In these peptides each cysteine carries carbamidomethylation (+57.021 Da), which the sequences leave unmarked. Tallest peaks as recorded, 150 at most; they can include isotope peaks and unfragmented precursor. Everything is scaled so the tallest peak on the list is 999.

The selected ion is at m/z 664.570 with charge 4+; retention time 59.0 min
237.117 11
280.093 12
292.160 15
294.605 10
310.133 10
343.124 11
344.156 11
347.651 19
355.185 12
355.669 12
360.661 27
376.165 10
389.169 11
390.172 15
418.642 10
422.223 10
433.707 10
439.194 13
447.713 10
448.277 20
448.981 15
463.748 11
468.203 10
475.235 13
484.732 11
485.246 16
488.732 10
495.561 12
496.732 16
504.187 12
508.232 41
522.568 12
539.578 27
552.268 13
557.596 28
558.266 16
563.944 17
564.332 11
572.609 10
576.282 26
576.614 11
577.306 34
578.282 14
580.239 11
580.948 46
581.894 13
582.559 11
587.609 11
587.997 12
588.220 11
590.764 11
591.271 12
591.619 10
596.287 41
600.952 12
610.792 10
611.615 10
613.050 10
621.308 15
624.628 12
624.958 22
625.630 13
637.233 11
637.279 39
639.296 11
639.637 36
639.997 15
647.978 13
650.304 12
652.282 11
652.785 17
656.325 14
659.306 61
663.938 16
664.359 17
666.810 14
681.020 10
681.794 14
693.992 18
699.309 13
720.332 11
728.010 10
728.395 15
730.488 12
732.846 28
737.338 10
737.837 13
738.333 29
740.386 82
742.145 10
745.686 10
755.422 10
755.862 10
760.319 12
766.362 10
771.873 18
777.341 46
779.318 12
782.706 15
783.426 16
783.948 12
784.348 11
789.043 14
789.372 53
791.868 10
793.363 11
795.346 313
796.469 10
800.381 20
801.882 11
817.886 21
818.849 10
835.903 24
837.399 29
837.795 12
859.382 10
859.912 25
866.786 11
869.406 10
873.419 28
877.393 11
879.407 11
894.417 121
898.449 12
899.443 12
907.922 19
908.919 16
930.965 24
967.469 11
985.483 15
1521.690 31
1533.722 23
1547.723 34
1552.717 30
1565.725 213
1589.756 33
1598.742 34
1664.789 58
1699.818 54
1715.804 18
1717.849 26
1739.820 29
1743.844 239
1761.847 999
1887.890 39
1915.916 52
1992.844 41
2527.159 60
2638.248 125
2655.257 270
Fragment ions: none
Proposed peptides: unassigned

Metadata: The digest was prepared with trypsin.